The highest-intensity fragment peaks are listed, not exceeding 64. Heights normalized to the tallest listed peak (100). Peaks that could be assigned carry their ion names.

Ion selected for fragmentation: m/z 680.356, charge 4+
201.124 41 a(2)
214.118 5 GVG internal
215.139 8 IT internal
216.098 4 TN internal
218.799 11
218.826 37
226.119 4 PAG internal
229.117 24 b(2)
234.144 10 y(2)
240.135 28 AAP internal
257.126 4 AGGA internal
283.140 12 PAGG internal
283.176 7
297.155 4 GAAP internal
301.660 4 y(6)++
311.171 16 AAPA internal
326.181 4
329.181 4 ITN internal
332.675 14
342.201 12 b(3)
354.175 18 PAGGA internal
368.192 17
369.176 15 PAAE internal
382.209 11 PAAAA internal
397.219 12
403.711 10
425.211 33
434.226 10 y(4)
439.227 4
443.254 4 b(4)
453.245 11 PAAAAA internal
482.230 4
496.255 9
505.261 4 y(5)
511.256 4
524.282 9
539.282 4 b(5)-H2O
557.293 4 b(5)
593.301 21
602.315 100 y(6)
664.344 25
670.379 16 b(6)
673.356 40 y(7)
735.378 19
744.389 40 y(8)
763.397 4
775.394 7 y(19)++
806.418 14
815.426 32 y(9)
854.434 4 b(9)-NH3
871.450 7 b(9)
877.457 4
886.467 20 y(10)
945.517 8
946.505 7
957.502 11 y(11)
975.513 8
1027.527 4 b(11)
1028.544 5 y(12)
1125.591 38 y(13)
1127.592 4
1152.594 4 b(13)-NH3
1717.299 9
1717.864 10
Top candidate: DLITNIGSGVGAAPAGGAAPAAAAAAPAAESK
Estimated confidence: 99%
Runners-up: none
Mods: none | Share of listed intensity explained: 66% | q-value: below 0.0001 | Residues the ladder does not order: D1-L2, G7-G9, V10-G11, P14-A19, A29-E30, S31-K32

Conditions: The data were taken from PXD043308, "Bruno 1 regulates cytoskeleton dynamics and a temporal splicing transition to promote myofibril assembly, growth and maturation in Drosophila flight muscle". Species sampled: Drosophila melanogaster. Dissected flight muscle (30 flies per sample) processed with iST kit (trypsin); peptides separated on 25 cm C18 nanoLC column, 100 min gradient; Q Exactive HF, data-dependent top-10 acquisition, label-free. Conditions of this sample: material: flight muscle. The peptides result from digestion with trypsin. The instrument in this experiment was Q Exactive HF; ions were fragmented by HCD.